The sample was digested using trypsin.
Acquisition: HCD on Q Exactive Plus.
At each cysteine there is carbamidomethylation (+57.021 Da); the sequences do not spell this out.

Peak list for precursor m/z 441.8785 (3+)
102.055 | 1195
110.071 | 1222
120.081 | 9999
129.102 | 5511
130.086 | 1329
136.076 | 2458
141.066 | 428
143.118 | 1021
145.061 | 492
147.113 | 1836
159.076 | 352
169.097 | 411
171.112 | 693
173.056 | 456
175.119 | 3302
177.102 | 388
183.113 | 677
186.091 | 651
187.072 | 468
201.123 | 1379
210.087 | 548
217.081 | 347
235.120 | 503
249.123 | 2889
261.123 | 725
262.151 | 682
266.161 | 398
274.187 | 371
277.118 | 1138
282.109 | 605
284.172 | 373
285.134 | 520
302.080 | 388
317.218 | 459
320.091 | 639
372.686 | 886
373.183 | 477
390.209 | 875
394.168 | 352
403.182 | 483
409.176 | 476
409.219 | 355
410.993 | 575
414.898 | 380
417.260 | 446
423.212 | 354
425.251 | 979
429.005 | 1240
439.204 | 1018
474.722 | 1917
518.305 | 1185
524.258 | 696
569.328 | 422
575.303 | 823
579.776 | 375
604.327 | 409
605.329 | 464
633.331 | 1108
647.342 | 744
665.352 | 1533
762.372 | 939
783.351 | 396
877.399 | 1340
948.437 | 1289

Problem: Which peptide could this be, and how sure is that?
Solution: FEVADEDKQSR
Estimated confidence: 99%

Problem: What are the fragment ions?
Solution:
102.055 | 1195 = Imm-E
110.071 | 1222 = ?
120.081 | 9999 = Imm-F
129.102 | 5511 = ?
130.086 | 1329 = ?
136.076 | 2458 = ?
141.066 | 428 = ?
143.118 | 1021 = VA-CO internal
145.061 | 492 = ?
147.113 | 1836 = ?
159.076 | 352 = AD-CO internal
169.097 | 411 = ?
171.112 | 693 = VA internal
173.056 | 456 = ?
175.119 | 3302 = y1
177.102 | 388 = ?
183.113 | 677 = ?
186.091 | 651 = ?
187.072 | 468 = AD internal
201.123 | 1379 = ?
210.087 | 548 = ?
217.081 | 347 = ?
235.120 | 503 = ?
249.123 | 2889 = a2
261.123 | 725 = ?
262.151 | 682 = y2
266.161 | 398 = ?
274.187 | 371 = ?
277.118 | 1138 = b2
282.109 | 605 = ?
284.172 | 373 = ?
285.134 | 520 = ?
302.080 | 388 = ?
317.218 | 459 = ?
320.091 | 639 = ?
372.686 | 886 = y6-H2O 2+
373.183 | 477 = y3-NH3
390.209 | 875 = y3
394.168 | 352 = ?
403.182 | 483 = ?
409.176 | 476 = ?
409.219 | 355 = ?
410.993 | 575 = ?
414.898 | 380 = ?
417.260 | 446 = ?
423.212 | 354 = ?
425.251 | 979 = ?
429.005 | 1240 = ?
439.204 | 1018 = y7 2+
474.722 | 1917 = y8 2+
518.305 | 1185 = y4
524.258 | 696 = y9 2+
569.328 | 422 = ?
575.303 | 823 = ?
579.776 | 375 = y10-H2O 2+
604.327 | 409 = ?
605.329 | 464 = ?
633.331 | 1108 = y5
647.342 | 744 = ?
665.352 | 1533 = ?
762.372 | 939 = y6
783.351 | 396 = ?
877.399 | 1340 = y7
948.437 | 1289 = y8

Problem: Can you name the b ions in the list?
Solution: b2.

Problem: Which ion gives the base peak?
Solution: m/z 120.081 = Imm-F; the immonium ion of phenylalanine.

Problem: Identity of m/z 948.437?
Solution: The peak at m/z 948.437 is y8: the last 8 residues (ADEDKQSR), charge 1+.